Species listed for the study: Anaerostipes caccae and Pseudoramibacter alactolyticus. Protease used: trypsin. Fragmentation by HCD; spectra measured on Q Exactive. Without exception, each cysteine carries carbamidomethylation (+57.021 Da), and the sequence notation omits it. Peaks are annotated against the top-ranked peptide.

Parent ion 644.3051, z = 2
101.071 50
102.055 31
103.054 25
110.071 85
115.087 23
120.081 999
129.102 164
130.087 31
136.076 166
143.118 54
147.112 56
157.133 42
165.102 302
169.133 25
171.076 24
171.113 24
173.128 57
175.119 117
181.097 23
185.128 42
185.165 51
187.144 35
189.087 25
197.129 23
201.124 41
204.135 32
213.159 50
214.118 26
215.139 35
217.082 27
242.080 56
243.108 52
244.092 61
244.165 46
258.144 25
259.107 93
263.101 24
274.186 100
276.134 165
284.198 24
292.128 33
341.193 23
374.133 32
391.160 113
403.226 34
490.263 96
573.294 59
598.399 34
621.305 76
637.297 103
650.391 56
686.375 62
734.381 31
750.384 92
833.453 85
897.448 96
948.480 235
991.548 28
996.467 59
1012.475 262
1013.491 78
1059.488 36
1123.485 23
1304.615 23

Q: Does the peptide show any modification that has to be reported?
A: Yes, it is modified: oxidation on M6.

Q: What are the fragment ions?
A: y1 +R = 175.119; y2 +V = 274.186; y3 +E = 403.226; y4 +S = 490.263; y5 +M[+15.9949] = 637.297; y6 +I = 750.384; y7 +F = 897.448; y8 +D = 1012.475; b2 +FQ = 276.134; b3 +D = 391.160; y7-CH4SO = 833.453; y8-CH4SO = 948.480; b2-NH3 = 259.107; b3-NH3 = 374.133; SE-CO internal = 189.087; SE internal = 217.082; QD internal = 244.092; DF internal = 263.101; imm(Q) = 101.071; imm(E) = 102.055; imm(F) = 120.081

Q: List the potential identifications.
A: FQDFIM[+15.9949]SEVR
Match confidence: very high

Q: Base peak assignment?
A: m/z 120.081 is assigned as imm(F), that is, the immonium ion of phenylalanine.

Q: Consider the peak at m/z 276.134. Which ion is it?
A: m/z 276.134 represents b2, namely the first 2 residues (FQ), charge 1+.

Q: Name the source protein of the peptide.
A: Pyruvate:ferredoxin oxidoreductase (nifJ, E6MEU9, Pseudoramibacter alactolyticus), residues 1131 to 1140.

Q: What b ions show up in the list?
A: b2 and b3.